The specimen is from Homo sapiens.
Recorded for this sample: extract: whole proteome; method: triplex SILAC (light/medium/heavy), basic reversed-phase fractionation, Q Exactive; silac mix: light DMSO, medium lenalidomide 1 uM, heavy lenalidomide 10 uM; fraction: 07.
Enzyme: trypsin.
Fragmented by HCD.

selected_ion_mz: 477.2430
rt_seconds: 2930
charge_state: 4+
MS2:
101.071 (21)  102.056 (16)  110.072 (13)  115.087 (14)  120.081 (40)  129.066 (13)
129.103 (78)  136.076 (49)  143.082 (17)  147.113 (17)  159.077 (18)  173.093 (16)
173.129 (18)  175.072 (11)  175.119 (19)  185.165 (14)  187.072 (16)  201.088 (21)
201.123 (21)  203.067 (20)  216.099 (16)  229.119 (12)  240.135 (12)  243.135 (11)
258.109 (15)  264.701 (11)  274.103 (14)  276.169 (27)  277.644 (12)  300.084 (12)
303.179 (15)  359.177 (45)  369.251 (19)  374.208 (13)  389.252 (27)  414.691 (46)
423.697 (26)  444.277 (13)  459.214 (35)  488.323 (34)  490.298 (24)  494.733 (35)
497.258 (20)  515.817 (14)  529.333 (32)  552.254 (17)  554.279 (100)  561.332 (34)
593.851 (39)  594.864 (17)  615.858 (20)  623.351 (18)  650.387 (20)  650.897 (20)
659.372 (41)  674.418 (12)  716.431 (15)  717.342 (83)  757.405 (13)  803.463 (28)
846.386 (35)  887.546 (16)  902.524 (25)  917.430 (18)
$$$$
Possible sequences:
- FKIVLDSDAAEYGGHQR (prob. 0.99)
Mods: none
Molecular formula: C84H128N24O27
Error: +2.5 ppm
Bond coverage: 13 of 16
Protein match: 1,4-alpha-glucan-branching enzyme (GBE1, Q04446)
Residues whose order the peaks leave open: F1-K2, L5-D6, G14-H15
Identified fragments: 101.071 immonium Q | 102.056 immonium E | 110.072 immonium H | 115.087 internal AA-CO | 120.081 immonium F | 136.076 immonium Y | 143.082 internal AA | 159.077 internal DA-CO | 173.093 internal AE-CO | 175.072 internal DS-CO | 175.119 y1 | 187.072 internal DA | 201.088 internal AE | 201.123 internal LD-CO | 203.067 internal DS | 229.119 internal LD | 258.109 internal DAA | 274.103 internal SDA | 276.169 b2 | 277.644 y5^2 | 303.179 y2 | 359.177 y6^2 | 389.252 b3 | 414.691 y7-H2O^2 | 423.697 y7^2 | 459.214 y8^2 | 488.323 b4 | 494.733 y9^2 | 497.258 y4 | 552.254 y10^2 | 554.279 y5 | 716.431 b6 | 717.342 y6 | 803.463 b7 | 846.386 y7 | 917.430 y8